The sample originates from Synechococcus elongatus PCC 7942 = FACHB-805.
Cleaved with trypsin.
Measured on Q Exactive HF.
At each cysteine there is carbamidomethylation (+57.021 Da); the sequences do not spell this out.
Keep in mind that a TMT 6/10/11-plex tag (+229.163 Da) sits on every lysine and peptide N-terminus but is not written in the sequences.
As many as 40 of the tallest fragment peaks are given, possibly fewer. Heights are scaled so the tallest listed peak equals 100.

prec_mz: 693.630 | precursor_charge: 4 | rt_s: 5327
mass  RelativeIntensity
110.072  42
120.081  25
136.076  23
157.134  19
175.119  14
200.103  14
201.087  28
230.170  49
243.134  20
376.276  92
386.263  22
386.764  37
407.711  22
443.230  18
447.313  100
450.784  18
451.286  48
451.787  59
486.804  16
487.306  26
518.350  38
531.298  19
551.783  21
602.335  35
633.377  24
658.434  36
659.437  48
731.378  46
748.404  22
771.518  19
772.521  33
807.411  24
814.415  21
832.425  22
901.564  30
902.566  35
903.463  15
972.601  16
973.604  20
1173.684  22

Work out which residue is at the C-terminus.
Lysine (K).

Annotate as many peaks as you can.
y1+ at 376.276, y2+ at 447.313, y3+ at 518.350, y4+ at 633.377, y5+ at 748.404, b3+ at 531.298, b4+ at 602.335, b5+ at 731.378, b6+ at 832.425, b7+ at 903.463, b13++ at 807.411, b6-H2O+ at 814.415, int(AQ) at 200.103, int(AE) at 201.087, Imm-H at 110.072, Imm-F at 120.081, cleaved tag at 230.170

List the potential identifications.
AETAETAQALFNHLIALDDAAK
P(correct): 99%

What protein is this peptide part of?
Photosystem II protein PsbQ (Synpcc7942_1678, Q31ML1), residues 131 to 152.

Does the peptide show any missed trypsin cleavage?
Missed cleavages: none.

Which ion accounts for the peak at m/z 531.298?
The annotation at m/z 531.298 is b3+, which stands for the first 3 residues (AET), charge 1+.